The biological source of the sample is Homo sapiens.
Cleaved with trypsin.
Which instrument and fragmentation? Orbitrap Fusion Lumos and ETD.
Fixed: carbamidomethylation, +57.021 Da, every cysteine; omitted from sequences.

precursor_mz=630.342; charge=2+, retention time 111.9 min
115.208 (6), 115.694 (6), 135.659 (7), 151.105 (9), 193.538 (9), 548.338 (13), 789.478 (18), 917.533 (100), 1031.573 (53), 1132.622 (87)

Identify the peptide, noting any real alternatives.
1. (-17.03)-QTNQLQYLLR (prob. 99%)

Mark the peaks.
  548.338 z4
  789.478 z6
  917.533 z7
  1031.573 z8
  1132.622 z9